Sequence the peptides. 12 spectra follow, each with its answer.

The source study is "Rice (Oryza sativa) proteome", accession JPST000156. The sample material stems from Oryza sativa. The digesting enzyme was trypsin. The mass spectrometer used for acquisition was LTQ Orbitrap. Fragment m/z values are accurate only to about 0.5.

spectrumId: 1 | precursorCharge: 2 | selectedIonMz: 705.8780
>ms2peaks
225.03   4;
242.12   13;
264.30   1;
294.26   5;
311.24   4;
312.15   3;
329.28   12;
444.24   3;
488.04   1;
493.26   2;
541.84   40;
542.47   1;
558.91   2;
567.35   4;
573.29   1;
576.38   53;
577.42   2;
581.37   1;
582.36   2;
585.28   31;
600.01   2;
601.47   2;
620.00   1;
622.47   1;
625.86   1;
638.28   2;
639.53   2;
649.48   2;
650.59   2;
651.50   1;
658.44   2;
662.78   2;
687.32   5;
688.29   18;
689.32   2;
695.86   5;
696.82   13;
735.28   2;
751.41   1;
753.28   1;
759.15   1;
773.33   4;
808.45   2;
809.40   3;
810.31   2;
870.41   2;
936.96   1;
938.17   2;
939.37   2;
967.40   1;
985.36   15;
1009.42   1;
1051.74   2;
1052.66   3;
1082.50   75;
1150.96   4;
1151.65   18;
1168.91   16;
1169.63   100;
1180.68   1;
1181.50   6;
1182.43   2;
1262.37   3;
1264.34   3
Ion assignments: {"b2-NH3": 225.03, "b2": 242.12, "b3-H2O": 311.24, "b3": 329.28, "y4": 444.24, "y9^2": 493.26, "y10^2": 541.84, "y11-H2O^2": 576.38, "y11^2": 585.28, "b6": 638.28, "y12^2": 649.48, "y6": 658.44, "prec-H2O^2": 696.82, "y7": 773.33, "a9": 939.37, "y9": 985.36, "y10": 1082.50, "b11": 1151.65, "y11": 1169.63}
Sequences that fit: {"LQSPPDDVDALLK": 0.99}

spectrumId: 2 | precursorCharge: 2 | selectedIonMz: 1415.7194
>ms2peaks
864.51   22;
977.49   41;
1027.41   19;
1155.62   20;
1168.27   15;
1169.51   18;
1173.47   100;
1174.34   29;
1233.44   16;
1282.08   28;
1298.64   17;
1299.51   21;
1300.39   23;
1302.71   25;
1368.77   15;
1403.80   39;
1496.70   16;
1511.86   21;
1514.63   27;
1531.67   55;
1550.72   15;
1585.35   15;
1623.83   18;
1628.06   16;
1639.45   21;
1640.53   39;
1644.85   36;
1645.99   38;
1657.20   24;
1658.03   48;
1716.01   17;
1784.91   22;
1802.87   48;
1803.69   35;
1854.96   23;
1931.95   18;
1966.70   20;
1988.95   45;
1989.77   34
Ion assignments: {"y7": 864.51, "y8": 977.49, "y10-H2O": 1155.62, "b12-H2O": 1168.27, "b12-NH3": 1169.51, "y10": 1173.47, "y10 M+1": 1174.34, "b13": 1299.51, "y11": 1302.71, "y12": 1403.80, "y13": 1531.67, "y14": 1644.85, "y14 M+1": 1645.99, "y15": 1716.01, "y16-H2O": 1784.91, "y16": 1802.87, "y16 M+1": 1803.69, "y17": 1931.95, "b19": 1966.70, "y18": 1988.95, "y18 M+1": 1989.77}
Sequences that fit: {"VPTDNSDLGESALQTEPVIEQVFLTK": 0.90}

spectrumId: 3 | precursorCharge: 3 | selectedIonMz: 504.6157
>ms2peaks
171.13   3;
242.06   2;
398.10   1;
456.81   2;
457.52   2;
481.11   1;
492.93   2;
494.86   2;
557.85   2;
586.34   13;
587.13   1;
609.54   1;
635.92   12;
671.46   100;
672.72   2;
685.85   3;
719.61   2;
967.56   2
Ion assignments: {"b2": 171.13, "y11^2": 586.34, "y12^2": 635.92, "y13^2": 671.46, "y9": 967.56}
Sequences that fit: {"AVAVGFGISTPEHVK": 0.90}

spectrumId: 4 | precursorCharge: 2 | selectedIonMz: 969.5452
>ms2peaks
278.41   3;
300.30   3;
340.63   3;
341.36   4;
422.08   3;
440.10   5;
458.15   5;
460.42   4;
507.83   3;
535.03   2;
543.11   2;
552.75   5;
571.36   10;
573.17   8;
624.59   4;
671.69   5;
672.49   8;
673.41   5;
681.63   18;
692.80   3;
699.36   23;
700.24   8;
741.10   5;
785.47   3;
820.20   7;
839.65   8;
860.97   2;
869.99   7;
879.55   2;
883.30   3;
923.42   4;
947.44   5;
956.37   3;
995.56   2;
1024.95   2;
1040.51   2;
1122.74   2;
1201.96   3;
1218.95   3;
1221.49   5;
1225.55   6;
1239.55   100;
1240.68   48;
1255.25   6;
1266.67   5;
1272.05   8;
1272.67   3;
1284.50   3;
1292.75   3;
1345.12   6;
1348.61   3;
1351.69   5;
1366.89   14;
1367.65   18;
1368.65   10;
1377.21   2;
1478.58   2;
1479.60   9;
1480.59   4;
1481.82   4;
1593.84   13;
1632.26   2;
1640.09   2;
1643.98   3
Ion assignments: {"b3": 300.30, "b5-H2O": 440.10, "b5": 458.15, "b6": 571.36, "y5": 573.17, "y6": 672.49, "b7-H2O": 681.63, "b7": 699.36, "b7 M+1": 700.24, "y13^2": 741.10, "y7": 785.47, "y9-H2O": 995.56, "y11": 1239.55, "y11 M+1": 1240.68, "b12": 1266.67, "b13-NH3": 1348.61, "y12": 1367.65, "y12 M+1": 1368.65, "b15": 1593.84}
Sequences that fit: {"SLVSALQPEEVLVLDAVR": 0.99}

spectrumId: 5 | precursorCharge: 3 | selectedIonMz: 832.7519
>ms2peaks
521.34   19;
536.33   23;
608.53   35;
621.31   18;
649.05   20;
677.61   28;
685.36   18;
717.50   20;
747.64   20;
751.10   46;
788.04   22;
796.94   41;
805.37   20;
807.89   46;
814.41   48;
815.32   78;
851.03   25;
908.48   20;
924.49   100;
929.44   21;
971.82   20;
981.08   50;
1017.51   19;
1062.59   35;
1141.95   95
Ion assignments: {"b5": 536.33, "a6": 621.31, "y12^2": 677.61, "y13^2 or b13^2": 751.10, "y14^2": 807.89, "b14^2": 815.32, "y15^2": 851.03, "y16^2": 924.49, "y17^2": 981.08, "y18^2": 1062.59, "y20^2": 1141.95}
Sequences that fit: {"DVSAYIFSLFNENEKPGPAIER": 0.90}

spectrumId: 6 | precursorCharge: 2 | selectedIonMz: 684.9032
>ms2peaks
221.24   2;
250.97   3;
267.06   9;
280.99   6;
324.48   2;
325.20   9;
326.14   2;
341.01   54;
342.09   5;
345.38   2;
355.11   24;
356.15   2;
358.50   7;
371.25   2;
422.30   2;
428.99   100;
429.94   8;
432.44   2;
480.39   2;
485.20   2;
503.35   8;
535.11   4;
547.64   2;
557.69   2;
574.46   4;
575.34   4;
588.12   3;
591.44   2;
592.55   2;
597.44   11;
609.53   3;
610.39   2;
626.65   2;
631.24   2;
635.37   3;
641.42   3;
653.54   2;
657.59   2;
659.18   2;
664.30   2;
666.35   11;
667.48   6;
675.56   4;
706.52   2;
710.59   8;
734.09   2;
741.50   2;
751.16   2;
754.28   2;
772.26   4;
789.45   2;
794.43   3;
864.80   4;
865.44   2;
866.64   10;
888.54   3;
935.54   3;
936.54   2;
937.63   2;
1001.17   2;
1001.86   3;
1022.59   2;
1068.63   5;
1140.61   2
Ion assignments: {"b5": 503.35, "y5": 597.44, "b7-H2O": 641.42, "y6": 710.59, "y8": 866.64, "y9": 937.63}
Sequences that fit: {"AWSSAGVLPLLVR": 0.90}

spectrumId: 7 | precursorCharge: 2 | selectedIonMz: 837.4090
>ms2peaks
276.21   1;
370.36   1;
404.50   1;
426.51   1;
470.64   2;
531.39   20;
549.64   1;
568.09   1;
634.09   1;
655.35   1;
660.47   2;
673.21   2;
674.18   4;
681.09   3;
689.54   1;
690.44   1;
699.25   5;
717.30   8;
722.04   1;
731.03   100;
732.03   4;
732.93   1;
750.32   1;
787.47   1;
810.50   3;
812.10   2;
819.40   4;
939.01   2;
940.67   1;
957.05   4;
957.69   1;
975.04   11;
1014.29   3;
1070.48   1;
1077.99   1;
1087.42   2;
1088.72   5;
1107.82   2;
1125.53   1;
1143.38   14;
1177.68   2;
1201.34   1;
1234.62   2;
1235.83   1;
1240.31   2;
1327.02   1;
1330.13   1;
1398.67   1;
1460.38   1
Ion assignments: {"y5": 531.39, "b6-H2O": 681.09, "y7": 717.30, "b7-H2O": 810.50, "y9": 975.04, "b9": 1014.29, "b10": 1143.38}
Sequences that fit: {"ETLELIEEGEPSAEK": 0.99}

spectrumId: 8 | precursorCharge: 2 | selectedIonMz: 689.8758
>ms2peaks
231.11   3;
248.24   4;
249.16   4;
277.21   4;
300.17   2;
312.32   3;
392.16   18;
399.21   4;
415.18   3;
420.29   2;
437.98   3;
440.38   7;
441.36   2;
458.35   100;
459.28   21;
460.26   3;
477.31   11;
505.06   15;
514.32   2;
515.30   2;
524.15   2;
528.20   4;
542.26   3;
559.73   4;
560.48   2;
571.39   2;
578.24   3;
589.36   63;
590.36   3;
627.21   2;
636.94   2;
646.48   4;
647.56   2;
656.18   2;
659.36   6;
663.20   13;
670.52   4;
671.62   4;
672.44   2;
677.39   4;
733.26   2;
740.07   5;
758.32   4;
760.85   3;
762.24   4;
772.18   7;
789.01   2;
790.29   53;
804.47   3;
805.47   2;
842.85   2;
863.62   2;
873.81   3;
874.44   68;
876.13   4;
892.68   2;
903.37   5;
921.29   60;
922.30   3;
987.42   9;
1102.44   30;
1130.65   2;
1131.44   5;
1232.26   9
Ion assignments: {"b2": 277.21, "b3": 392.16, "y4": 458.35, "y4 M+1": 459.28, "a4": 477.31, "b4": 505.06, "y5": 589.36, "y5 M+1": 590.36, "a5": 663.20, "b6-H2O": 772.18, "b6": 790.29, "y7": 874.44, "b7-H2O": 903.37, "b7": 921.29, "b7 M+1": 922.30, "y8": 987.42, "y9": 1102.44, "b9": 1131.44, "b10": 1232.26}
Sequences that fit: {"LYDLWVMPLTK": 0.99}

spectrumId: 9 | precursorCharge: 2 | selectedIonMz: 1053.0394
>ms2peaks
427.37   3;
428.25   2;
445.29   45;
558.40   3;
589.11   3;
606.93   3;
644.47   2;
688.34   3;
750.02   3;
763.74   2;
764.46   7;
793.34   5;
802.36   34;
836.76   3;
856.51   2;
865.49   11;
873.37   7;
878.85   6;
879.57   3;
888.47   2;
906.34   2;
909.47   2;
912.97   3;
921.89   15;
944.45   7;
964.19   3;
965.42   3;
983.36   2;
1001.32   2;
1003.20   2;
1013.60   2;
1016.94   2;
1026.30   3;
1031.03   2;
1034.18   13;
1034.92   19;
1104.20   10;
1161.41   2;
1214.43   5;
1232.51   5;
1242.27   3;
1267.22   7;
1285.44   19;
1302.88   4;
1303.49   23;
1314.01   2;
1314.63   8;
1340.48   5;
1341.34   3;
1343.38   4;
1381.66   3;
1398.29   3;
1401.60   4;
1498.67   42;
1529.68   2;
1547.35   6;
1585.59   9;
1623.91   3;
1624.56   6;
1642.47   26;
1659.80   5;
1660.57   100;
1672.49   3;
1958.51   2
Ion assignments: {"y4": 445.29, "y5": 558.40, "b6-H2O": 589.11, "y6-NH3": 688.34, "y14^2": 750.02, "y15^2": 793.34, "y7": 802.36, "y16^2": 836.76, "y17^2": 865.49, "y8": 873.37, "b9": 888.47, "y18-H2O^2": 912.97, "y18^2": 921.89, "y9": 944.45, "b10-H2O": 983.36, "b10": 1001.32, "b11": 1161.41, "b12-H2O": 1214.43, "b12": 1232.51, "b13-H2O": 1285.44, "b13": 1303.49, "y12": 1314.63, "y13": 1401.60, "y14": 1498.67, "b15-H2O": 1529.68, "y15": 1585.59, "b16": 1660.57}
Sequences that fit: {"VYLGSSPSPLC[+57.0215]AAPFIPSNK": 0.99}

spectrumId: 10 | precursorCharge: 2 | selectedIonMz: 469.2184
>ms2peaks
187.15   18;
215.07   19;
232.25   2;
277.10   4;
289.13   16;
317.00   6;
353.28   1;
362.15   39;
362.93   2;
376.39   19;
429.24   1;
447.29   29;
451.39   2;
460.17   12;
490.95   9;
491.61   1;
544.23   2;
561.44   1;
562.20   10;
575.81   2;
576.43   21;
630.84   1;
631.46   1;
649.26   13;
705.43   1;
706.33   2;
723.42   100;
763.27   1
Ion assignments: {"a2": 187.15, "b2": 215.07, "y2": 232.25, "y3": 289.13, "b3": 362.15, "y4": 376.39, "y5": 447.29, "prec-H2O^2": 460.17, "b4": 490.95, "b5-H2O": 544.23, "b5": 562.20, "y6": 576.43, "b6": 649.26, "y7": 723.42}
Sequences that fit: {"DVFEASGGR": 0.99}

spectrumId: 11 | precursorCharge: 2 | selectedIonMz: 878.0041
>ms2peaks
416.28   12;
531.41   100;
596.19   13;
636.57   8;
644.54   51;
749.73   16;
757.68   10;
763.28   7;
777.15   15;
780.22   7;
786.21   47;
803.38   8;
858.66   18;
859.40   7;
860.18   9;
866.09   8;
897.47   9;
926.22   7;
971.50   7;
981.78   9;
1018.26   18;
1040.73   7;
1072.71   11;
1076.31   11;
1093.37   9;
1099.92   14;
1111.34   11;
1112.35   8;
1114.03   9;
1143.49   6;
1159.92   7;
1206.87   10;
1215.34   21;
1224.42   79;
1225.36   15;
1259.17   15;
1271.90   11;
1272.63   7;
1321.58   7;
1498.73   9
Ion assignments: {"y3": 416.28, "y4": 531.41, "b7": 596.19, "y5": 644.54, "y6": 757.68, "y15-H2O^2": 777.15, "y15^2": 786.21, "y7": 858.66, "b10": 897.47, "y8": 971.50, "y9": 1072.71, "y10": 1159.92, "b13-H2O": 1206.87, "b13": 1224.42, "b13 M+1": 1225.36, "b14-H2O": 1321.58}
Sequences that fit: {"AIPTAAASTITLLDIQR": 0.99}

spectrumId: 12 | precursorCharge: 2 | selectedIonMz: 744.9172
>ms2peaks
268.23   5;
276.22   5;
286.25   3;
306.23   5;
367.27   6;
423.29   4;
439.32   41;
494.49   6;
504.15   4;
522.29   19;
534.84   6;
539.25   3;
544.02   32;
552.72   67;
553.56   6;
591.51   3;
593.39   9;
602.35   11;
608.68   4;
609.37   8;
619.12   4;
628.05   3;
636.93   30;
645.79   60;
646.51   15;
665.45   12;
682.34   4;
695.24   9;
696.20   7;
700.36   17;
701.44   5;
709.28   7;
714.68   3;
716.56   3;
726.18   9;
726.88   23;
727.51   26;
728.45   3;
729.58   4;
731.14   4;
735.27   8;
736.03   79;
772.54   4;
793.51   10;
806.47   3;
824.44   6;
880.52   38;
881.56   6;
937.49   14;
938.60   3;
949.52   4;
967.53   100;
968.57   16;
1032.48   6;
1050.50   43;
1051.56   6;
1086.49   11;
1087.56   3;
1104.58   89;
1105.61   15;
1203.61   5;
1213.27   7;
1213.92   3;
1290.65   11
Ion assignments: {"b3-H2O": 268.23, "y2": 276.22, "b3": 286.25, "b4-H2O": 367.27, "y3": 439.32, "b5": 522.29, "y9-H2O^2": 544.02, "y9^2": 552.72, "y10-H2O^2": 593.39, "y10^2": 602.35, "b6": 609.37, "y11-H2O^2": 636.93, "y11^2": 645.79, "y5": 665.45, "prec-H2O^2": 736.03, "y6": 793.51, "b8-H2O": 806.47, "b8": 824.44, "y7": 880.52, "y7 M+1": 881.56, "b9": 937.49, "b9 M+1": 938.60, "y8-H2O": 949.52, "y8": 967.53, "y8 M+1": 968.57, "b10": 1050.50, "b10 M+1": 1051.56, "y9-H2O": 1086.49, "y9": 1104.58, "y9 M+1": 1105.61, "y10": 1203.61, "y11": 1290.65}
Sequences that fit: {"VVSVHSSQLIYTR": 0.99}